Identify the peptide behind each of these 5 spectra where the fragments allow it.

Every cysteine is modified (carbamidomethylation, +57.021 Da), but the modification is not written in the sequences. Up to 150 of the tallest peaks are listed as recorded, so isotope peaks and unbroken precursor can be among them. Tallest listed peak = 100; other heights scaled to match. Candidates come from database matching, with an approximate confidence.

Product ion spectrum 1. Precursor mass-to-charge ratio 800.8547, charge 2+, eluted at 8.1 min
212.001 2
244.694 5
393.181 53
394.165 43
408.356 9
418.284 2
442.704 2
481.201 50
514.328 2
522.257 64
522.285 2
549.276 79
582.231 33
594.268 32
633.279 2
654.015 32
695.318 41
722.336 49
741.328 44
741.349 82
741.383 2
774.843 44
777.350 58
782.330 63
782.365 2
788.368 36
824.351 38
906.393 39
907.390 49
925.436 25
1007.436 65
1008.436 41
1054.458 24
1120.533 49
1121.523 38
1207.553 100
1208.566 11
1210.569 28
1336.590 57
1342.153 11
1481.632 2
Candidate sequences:
  TYESLTETEGPDMK	99%
Calculated monoisotopic mass: 1599.6974 Da
Protein's organism: Mus musculus
Peak assignments:
ion	m/z
y3	393.18
b3	394.17
b4	481.20
b5	594.27
b6	695.32
y13-H2O^2	741.33
y7	777.35
y8	906.39
b8-H2O	907.39
y9	1007.44
y9 13C	1008.44
b9	1054.46
y10	1120.53
y11	1207.55
y11 13C	1208.57
y12	1336.59
y13-H2O	1481.63

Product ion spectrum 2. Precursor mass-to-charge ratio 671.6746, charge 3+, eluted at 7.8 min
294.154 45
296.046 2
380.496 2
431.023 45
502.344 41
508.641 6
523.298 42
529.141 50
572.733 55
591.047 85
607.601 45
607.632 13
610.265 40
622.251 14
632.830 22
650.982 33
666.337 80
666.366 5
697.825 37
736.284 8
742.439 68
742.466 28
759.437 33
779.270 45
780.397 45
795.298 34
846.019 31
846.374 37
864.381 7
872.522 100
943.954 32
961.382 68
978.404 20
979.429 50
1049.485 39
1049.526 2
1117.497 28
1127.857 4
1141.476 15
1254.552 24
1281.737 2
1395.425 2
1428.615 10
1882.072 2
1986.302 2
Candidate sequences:
  KAQEEYDNYIQENLKK	90%
Calculated monoisotopic mass: 2011.9851 Da
Protein's organism: Mus musculus
Peak assignments:
ion	m/z
y4	502.34
y10^2	632.83
y6	759.44
b7-H2O	846.37
b7	864.38
y7	872.52
b8-NH3	961.38
b8	978.40
b9	1141.48
b10	1254.55

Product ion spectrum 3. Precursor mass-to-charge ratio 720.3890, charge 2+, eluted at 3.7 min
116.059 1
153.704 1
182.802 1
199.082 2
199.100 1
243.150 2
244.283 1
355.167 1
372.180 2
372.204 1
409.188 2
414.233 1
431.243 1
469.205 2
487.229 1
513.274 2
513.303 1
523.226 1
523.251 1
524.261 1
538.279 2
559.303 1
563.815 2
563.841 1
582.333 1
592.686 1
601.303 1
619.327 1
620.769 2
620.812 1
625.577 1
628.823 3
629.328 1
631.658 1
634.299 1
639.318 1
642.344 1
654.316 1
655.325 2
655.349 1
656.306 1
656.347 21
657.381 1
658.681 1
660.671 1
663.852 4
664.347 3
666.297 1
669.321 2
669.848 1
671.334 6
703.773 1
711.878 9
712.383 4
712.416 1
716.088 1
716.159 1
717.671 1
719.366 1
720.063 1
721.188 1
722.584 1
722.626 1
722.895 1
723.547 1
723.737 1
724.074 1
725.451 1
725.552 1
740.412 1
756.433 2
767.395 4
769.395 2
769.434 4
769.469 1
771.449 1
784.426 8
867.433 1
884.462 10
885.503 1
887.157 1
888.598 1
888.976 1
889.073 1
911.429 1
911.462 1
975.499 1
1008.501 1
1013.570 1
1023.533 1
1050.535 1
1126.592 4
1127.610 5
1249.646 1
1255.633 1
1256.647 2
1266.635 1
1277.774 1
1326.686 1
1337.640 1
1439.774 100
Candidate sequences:
  LAENKDLPQQQR	99%
Calculated monoisotopic mass: 1438.7528 Da
Protein's organism: Mus musculus
Peak assignments:
ion	m/z
y3	431.24
y4	559.30
y9^2	563.82
y10-H2O^2	619.33
y5-NH3	639.32
b6-NH3	654.32
y11-NH3^2	655.33
y5	656.35
y11^2	663.85
b6	671.33
precursor-NH3^2	711.88
precursor-NH3^2 13C	712.38
a7	756.43
b7-NH3	767.40
y6	769.43
b7	784.43
y7-NH3	867.43
y7	884.46
y9	1126.59
y10	1255.63
y11	1326.69
precursor	1439.77

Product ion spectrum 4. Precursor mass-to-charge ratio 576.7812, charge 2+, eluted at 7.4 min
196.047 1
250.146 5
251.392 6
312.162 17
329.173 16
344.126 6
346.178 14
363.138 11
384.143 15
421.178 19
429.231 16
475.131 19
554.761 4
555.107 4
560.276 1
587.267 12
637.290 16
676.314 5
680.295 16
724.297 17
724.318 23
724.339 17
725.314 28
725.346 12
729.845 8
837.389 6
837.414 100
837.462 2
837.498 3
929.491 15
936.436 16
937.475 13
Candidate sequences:
  DTVISETMEK	90%
Calculated monoisotopic mass: 1151.5380 Da
Protein's organism: Mus musculus
Peak assignments:
ion	m/z
b4	429.23
y5	637.29
y6	724.32
y7	837.41

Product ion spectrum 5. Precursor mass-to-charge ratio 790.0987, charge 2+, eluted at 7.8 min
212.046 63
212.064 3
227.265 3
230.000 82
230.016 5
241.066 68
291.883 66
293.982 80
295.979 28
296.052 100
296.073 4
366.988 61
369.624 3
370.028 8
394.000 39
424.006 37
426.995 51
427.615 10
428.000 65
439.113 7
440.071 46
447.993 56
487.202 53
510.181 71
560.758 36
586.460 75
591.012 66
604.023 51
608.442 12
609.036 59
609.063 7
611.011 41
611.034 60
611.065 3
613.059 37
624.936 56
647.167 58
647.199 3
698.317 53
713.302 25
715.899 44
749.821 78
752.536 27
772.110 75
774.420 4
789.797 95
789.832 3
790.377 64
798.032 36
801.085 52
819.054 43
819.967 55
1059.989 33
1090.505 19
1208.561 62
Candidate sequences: no confident match

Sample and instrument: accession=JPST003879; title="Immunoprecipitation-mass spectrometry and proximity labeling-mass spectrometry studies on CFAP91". Material from Mus musculus was analysed. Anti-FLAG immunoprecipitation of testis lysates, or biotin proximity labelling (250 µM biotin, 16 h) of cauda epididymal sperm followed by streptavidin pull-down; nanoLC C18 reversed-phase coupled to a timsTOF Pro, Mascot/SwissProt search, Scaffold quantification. The sample: method: nanoLC-MS/MS, timsTOF Pro. Proteolysis was carried out with trypsin.